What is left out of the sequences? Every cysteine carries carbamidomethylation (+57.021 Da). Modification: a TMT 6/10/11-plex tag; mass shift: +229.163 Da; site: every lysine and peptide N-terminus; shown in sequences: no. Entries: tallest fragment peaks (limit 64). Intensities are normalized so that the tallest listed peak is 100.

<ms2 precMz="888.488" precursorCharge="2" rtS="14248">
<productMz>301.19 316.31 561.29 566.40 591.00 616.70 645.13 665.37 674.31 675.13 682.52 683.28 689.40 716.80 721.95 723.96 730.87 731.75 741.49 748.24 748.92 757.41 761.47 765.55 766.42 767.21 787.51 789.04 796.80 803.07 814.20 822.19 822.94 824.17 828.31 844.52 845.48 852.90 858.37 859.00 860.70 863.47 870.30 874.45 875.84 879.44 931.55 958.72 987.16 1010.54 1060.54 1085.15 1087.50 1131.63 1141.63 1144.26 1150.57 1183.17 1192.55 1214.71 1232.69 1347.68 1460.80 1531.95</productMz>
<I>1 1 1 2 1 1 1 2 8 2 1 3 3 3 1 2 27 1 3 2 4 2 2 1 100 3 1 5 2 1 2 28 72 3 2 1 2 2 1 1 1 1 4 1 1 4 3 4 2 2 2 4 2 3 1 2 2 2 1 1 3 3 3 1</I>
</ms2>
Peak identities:
689.40,b4+
845.48,y8+
879.44,parent-H2O++
931.55,b7+
1060.54,b8+
1131.63,b9+
1232.69,b10+
1347.68,b11+
1460.80,b12+
Assignment: AFLQGGQEATDIALL
Probability: 90%
Backbone bonds with an ion: 7 of 14
Cleavage: one end was not made by the enzyme

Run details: Sample origin: Rattus norvegicus. Sample conditions: strain: Han Wistar (RjHan:WI); time: 12 weeks on diet; diet: CDAA and CSAA animals mixed in one TMT plex. Protease: trypsin. MS instrument: Orbitrap Fusion Lumos | fragmentation: CID. The fragment scans are low resolution (about ±0.5 m/z).